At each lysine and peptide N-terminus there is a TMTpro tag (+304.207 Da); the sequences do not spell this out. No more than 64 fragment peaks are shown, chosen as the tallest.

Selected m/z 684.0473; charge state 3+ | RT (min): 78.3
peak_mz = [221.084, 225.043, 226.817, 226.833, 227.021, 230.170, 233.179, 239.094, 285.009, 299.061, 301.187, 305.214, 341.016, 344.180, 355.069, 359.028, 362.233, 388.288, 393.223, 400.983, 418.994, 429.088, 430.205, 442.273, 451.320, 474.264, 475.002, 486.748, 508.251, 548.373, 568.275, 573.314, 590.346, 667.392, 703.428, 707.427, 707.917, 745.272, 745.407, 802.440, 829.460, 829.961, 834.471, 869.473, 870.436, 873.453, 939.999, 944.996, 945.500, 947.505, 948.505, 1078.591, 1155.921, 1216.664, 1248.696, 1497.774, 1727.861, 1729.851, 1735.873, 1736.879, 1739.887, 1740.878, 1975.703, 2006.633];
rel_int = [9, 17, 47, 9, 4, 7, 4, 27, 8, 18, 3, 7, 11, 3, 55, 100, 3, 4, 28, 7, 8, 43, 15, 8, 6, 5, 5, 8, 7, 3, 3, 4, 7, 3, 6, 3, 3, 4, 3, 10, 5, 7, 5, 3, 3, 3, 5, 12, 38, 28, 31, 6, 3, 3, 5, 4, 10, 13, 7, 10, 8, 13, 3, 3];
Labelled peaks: 393.22 (y3 +FAR), 508.25 (y4 +D), 1216.66 (y7 +FKE), 362.23 (b1 +G), 590.35 (b3 +EV), 703.43 (b4 +L), 834.47 (b5 +M), 707.43 (b7^2 +FK), 829.46 (b9^2 +ED), 305.21 (whole tag), 829.96 (b9^2 M+1)
Interpretation: GEVLMFKEDFAR [strong, 90%]
Molecular formula: C81[13C]14H150N18[15N]4O25S
Intensity explained: 11%
Order taken from the database: E2-V3, F6-K7, F10-R12

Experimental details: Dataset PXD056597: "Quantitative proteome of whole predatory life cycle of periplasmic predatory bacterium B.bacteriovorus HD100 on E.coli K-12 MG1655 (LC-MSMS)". The biological source of the sample is Bdellovibrio bacteriovorus HD100. Recorded for this sample: strain: HD100 and K-12 MG1655; material: cell pellet; genotype: wild type; medium: Ca/HEPES buffer. The protease used was trypsin. Spectra from Orbitrap Fusion Lumos.